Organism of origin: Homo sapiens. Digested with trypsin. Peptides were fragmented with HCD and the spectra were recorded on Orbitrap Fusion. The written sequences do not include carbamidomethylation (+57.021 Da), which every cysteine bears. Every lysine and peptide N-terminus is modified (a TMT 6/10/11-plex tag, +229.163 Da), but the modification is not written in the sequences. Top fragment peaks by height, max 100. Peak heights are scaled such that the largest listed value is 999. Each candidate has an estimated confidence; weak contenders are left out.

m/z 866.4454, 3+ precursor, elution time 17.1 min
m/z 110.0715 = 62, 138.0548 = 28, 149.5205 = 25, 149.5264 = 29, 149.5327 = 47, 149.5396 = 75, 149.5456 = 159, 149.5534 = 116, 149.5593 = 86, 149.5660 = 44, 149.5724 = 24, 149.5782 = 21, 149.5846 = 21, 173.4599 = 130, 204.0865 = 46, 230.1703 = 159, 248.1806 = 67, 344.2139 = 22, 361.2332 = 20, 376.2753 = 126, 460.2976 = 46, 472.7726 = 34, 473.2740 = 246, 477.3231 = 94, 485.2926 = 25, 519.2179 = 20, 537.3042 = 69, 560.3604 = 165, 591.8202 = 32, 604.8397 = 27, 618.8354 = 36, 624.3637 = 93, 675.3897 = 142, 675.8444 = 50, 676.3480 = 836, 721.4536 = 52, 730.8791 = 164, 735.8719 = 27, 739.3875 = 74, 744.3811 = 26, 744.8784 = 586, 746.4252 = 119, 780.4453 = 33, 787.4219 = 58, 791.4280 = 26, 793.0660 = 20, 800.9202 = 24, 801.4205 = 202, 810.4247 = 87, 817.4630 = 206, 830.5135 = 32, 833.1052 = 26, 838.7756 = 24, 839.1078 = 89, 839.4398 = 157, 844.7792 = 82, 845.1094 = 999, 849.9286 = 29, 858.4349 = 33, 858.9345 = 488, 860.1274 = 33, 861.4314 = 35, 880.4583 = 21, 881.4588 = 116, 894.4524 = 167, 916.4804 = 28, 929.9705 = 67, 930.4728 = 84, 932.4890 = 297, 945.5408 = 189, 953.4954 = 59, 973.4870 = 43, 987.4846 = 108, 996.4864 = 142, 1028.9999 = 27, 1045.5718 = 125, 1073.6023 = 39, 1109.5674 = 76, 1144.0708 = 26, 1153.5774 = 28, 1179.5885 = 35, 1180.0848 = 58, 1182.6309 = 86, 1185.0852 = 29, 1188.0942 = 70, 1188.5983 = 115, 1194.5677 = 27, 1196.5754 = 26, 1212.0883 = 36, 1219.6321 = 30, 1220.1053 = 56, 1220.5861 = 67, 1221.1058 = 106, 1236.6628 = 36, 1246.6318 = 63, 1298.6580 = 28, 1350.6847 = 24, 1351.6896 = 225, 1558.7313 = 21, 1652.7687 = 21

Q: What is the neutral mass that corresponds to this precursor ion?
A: 2596.314 Da, from (m/z − 1.00728) × 3.

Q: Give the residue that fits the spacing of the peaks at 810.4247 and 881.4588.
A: The two peaks differ by 71.0341; this matches alanine (A), residue mass 71.0371.

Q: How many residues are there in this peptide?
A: 16 residues.

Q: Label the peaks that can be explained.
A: precursor-CH4SO^3+ (845.1094) | b7^2+ (676.3480) | b8^2+ (744.8784) | b10^2+ (858.9345) | y7-CH4SO (932.4890) | b4^2+ (473.2740) | b7 (1351.6896) | y6-CH4SO (817.4630) | b9^2+ (801.4205) | b4 (945.5408) | b11^2+ (894.4524) | y3-CH4SO (560.3604) | tag ion (230.1703) | y4-CH4SO (675.3897) | y7 (996.4864) | y1 (376.2753) | y8-CH4SO (1045.5718) | y5-CH4SO (746.4252) | y6 (881.4588) | b13^2+ (987.4846) | y2 (477.3231) | y3 (624.3637) | y5 (810.4247) | y9-CH4SO (1182.6309) | b12^2+ isotope (930.4728) | y8 (1109.5674) | y4 (739.3875) | b5^2+ (537.3042) | b12^2+ (929.9705) | y9 (1246.6318) | Imm-H (110.0715) | y2-NH3 (460.2976) | b5 (1073.6023) | b6^2+ (618.8354) | b6 (1236.6628) | b3 (830.5135) | b6-NH3 (1219.6321) | b10-H2O^2+ (849.9286) | b8-H2O^2+ (735.8719) | b1 (344.2139) | y12 (1652.7687)

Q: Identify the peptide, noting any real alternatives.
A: NKEDQYDHLDAADM(ox)TK (99%)

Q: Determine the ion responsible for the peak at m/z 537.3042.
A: The identity of the m/z 537.3042 peak is b5^2+: the first 5 residues (NKEDQ), charge 2+.

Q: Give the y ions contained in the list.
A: y1, y2, y3, y4, y5, y6, y7, y8, y9 and y12.

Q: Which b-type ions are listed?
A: b1, b3, b4, b5, b6, b7, b8, b9, b10, b11, b12 and b13.

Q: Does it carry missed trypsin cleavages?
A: The sequence shows 1: after K2.